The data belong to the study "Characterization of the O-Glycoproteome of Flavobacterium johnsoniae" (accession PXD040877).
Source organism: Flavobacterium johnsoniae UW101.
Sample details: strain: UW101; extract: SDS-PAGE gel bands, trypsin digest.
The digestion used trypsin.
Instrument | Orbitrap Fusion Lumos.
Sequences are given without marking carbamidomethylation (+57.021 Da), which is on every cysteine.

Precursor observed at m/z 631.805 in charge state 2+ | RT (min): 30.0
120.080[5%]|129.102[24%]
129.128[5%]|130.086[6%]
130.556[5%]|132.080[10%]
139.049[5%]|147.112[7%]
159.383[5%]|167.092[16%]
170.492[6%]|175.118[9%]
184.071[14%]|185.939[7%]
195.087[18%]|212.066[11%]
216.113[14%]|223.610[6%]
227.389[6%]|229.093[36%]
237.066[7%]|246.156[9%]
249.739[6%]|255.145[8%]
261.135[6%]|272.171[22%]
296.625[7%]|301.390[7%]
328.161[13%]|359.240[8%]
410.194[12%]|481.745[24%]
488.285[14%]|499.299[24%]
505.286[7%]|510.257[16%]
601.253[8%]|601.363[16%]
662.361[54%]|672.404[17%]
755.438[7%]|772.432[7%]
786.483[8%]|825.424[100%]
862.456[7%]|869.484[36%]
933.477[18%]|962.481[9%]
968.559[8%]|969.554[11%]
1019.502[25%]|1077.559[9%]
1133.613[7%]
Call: GWGHYYLNPR
Conf.: 99%
PTMs: none; Elemental formula: C60H79N17O14; Calculated mass: 1261.5992 Da; Share of listed intensity explained: 46%; Bonds covered: 7 of 9; From protein: Hypothetical lipoprotein (Fjoh_0407, A5FMX5); Location: 81-90; Species: Flavobacterium johnsoniae; Precursor neutral mass: 1261.595 Da
Assignments:
167.092: GH-CO internal
175.118: y1
195.087: GH internal
216.113: a2
255.145: y2-NH3
272.171: y2
481.745: y7++
499.299: y4
510.257: y8++
601.253: b5
662.361: y5
825.424: y6
962.481: y7
1019.502: y8
Further peaks fit a co-eluting peptide: NNVNM[+15.9949]AIEIAR, charge 2, m/z 630.82; its peaks: b2 229.093, y2 246.156, b3 328.161, y3 359.240, y4 488.285, y5 601.363, y6 672.404, y8 933.477